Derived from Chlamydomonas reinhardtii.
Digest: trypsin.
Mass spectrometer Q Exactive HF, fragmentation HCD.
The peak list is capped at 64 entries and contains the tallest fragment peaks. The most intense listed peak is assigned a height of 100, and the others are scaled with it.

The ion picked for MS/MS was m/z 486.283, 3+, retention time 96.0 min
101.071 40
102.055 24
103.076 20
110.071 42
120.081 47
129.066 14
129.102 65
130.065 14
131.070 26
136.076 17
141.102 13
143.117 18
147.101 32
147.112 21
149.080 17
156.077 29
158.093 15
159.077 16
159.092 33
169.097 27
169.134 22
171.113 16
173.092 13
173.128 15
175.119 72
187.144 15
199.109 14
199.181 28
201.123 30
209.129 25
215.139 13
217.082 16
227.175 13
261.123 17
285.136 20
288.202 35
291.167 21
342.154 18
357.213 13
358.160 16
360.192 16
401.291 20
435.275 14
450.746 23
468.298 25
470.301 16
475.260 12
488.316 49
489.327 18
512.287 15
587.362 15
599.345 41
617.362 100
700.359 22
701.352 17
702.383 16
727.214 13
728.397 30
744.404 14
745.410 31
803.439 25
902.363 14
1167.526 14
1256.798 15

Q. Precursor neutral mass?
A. 1455.827 Da, obtained as 3 × (m/z − 1.00728).

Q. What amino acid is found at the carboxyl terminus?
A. Residue: arginine (R).

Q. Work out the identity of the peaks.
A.
mz,ion
175.119,y1
288.202,y2
401.291,y3
488.316,y4
617.362,y5
745.410,y6
357.213,b3
470.301,b4
599.345,b5
158.093,y1-NH3
728.397,y6-NH3
291.167,b5-H2O 2+
358.160,internal-DLE
101.071,Imm-Q
102.055,Imm-E

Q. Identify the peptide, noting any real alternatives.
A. LKDLELQESLIR
Certainty: firm, 99%

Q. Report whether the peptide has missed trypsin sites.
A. 1, after K2.

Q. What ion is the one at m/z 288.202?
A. For m/z 288.202, the assignment is y2: the last 2 residues (IR), charge 1+.

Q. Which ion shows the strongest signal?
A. The identity of the m/z 617.362 peak is y5: the last 5 residues (ESLIR), charge 1+.